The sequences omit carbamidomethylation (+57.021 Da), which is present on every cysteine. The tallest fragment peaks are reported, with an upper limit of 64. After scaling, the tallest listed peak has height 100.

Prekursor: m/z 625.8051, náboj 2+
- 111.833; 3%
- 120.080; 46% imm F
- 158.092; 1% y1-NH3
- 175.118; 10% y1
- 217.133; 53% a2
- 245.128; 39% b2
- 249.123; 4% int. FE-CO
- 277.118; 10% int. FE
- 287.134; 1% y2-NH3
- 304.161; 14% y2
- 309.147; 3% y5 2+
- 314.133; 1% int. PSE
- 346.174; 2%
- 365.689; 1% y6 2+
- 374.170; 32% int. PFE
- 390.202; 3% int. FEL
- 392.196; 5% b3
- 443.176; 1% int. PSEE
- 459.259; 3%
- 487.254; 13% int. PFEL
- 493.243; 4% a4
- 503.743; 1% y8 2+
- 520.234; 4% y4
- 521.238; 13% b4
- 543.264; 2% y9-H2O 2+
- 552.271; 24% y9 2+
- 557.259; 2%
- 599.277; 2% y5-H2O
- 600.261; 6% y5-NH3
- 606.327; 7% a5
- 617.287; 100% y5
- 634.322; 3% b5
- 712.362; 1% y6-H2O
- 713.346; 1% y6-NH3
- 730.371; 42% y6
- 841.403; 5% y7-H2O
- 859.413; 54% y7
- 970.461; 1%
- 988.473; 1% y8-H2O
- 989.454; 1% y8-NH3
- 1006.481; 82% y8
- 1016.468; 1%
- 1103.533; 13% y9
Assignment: FPFELPSEER
Est. probability: 99%
Other candidates: none found
PTMs: none | Precursor error: -1.8 ppm | Intensity explained: 98% | Cleavages seen: 8 of 9 | Termini: one end was not made by the enzyme | Order not shown by the fragments: S7-E8

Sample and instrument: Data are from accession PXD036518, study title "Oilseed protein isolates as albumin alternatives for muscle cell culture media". Conditions of this sample: organism: Glycine max; material: soybean protein isolate; extract: alkaline extraction, acid precipitation, soluble at pH 7.2, ultrafiltration 3 kDa. Cleaved with trypsin. The measurements used Orbitrap Exploris 480 as the mass spectrometer and HCD for fragmentation.